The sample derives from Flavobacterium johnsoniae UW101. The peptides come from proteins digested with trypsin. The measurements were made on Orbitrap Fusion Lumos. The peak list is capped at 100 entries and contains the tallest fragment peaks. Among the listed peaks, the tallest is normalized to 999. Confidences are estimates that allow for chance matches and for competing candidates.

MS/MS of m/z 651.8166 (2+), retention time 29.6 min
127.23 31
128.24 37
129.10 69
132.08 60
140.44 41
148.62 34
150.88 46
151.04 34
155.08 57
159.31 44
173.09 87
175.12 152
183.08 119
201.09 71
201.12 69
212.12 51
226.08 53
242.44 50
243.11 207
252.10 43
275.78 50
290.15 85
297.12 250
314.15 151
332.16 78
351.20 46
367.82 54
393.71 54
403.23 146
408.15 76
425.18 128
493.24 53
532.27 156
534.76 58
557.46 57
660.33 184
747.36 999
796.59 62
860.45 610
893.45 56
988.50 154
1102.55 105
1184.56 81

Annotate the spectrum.
175.12 [y1 +R] | 290.15 [y2 +D] | 403.23 [y3 +L] | 532.27 [y4 +E] | 660.33 [y5 +Q] | 747.36 [y6 +S] | 860.45 [y7 +L] | 988.50 [y8 +Q] | 1102.55 [y9 +N] | 201.09 [b2 +EA] | 183.08 [b2-18] | 297.12 [b3-18] | 425.18 [b4-18] | 173.09 [a2] | 201.12 [int(LS)] | 243.11 [int(NQ)] | 314.15 [int(ANQ)]

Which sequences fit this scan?
EANQLSQELDR
How sure: 99%

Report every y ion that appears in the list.
y1, y2, y3, y4, y5, y6, y7, y8 and y9.

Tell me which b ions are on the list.
b2.